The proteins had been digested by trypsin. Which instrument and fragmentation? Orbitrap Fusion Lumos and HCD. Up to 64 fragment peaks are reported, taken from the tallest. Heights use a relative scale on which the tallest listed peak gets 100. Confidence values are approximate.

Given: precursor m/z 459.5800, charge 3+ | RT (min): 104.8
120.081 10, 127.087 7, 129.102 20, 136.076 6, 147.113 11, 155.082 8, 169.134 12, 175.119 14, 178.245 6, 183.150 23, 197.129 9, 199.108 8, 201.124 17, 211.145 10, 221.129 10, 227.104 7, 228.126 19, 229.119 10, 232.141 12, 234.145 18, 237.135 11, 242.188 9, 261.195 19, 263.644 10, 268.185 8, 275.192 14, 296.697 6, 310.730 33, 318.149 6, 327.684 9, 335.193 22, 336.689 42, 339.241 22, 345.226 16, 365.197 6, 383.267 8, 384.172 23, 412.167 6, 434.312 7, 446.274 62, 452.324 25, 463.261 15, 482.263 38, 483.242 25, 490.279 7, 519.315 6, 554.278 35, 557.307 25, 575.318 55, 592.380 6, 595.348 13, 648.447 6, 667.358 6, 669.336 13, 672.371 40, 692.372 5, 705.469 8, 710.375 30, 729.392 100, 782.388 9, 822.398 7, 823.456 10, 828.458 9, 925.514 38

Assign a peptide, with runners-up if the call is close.
VHM(ox)VAIDIFTSK - 0.99

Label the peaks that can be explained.
immonium F (120.08) | y1-H2O (129.10) | y1 (147.11) | y2 (234.15) | b2 (237.14) | internal M(ox)VA (318.15) | y3 (335.19) | b3 (384.17) | y4 (482.26) | b4 (483.24) | b5-CH4SO (490.28) | b5 (554.28) | y5 (595.35) | b6 (667.36) | y6 (710.38) | b7 (782.39) | y7 (823.46)

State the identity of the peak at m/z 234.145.
m/z 234.145 is due to y2, that is, the last 2 residues (SK), charge 1+.

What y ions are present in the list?
y1, y2, y3, y4, y5, y6 and y7.

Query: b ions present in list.
b2, b3, b4, b5, b6 and b7.